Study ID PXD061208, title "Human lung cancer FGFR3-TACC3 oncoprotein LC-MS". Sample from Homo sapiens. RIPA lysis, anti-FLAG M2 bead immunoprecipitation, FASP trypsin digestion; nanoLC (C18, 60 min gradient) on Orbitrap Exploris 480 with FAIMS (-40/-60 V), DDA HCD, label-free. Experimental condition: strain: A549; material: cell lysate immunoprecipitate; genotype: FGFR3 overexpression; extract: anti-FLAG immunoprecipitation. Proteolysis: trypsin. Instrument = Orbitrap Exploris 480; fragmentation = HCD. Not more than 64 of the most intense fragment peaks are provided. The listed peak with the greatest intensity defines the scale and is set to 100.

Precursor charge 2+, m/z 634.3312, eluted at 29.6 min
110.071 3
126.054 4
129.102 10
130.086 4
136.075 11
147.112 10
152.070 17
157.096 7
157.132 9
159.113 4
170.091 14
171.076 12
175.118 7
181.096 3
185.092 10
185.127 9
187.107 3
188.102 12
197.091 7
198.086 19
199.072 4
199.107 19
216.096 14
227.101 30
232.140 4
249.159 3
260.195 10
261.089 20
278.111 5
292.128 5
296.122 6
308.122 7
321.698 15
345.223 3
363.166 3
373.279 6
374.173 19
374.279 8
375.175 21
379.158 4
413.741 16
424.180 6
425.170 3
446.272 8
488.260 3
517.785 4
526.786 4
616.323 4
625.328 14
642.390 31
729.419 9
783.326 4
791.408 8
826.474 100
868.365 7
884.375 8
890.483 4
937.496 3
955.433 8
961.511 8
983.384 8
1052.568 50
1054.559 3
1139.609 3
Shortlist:
1. QSPEPSPVTLGR: high
Elemental formula: C54H90N16O19
Share of listed intensity explained: 56%
Bonds covered: 9 of 11
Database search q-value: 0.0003
Organism: Homo sapiens
Observed mass: 1266.648 Da
Ions assigned: int(SP-CO) at 157.096, y1 at 175.118, int(SP) at 185.092, a2 at 188.102, b2-H2O at 198.086, b2-NH3 at 199.072, int(PE-CO) at 199.107, b2 at 216.096, int(PE) at 227.101, y2 at 232.140, b3-NH3 at 296.122, y6(2+) at 321.698, y3 at 345.223, y8(2+) at 413.741, b4-H2O at 424.180, y4 at 446.272, y10-H2O(2+) at 517.785, y10(2+) at 526.786, precursor-H2O(2+) at 625.328, y6 at 642.390, y7 at 729.419, y8 at 826.474, y10 at 1052.568, y11 at 1139.609